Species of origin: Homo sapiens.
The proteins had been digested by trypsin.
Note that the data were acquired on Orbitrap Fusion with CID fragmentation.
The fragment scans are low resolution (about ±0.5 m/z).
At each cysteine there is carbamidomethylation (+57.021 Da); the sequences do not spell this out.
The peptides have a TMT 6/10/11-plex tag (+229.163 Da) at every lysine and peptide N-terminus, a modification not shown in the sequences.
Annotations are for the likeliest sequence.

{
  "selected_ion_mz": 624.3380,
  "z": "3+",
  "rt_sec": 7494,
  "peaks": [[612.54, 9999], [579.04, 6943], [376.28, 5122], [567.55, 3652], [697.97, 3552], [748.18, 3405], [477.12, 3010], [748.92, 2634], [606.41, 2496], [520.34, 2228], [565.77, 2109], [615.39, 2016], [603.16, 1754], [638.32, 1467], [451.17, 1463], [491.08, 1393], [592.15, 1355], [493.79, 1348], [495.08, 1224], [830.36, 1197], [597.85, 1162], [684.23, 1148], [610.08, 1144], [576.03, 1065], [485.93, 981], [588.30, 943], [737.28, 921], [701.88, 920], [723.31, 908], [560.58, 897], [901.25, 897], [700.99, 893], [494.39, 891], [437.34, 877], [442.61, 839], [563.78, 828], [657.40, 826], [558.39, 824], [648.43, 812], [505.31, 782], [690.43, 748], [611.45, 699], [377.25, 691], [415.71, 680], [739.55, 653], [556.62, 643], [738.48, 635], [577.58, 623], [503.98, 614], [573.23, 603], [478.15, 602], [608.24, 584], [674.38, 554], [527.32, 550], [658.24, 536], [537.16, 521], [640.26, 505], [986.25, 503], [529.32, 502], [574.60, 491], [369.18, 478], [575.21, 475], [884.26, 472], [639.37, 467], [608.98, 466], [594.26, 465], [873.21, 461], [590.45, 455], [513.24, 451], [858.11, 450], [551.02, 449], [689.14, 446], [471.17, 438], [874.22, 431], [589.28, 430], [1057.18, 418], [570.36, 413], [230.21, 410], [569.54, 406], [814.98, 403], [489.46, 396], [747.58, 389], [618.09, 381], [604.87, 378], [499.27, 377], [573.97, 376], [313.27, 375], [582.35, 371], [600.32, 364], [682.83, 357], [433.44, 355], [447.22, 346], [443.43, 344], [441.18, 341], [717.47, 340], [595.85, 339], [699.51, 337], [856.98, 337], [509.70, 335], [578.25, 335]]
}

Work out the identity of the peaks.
{"y1": 376.28, "y1 M+1": 377.25, "b7²⁺": 451.17, "y2": 477.12, "y2 M+1": 478.15, "y6²⁺ or b8-H2O²⁺": 485.93, "b8²⁺": 495.08, "b9-H2O²⁺": 565.77, "b3": 573.23, "y9²⁺ or y3-H2O": 606.41, "b10-H2O²⁺": 615.39, "b11²⁺": 697.97, "y4": 723.31, "b12²⁺": 748.18, "b6": 830.36, "b7": 901.25}

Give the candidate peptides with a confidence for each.
EDVSGIASCVFTK
P(correct): 0.95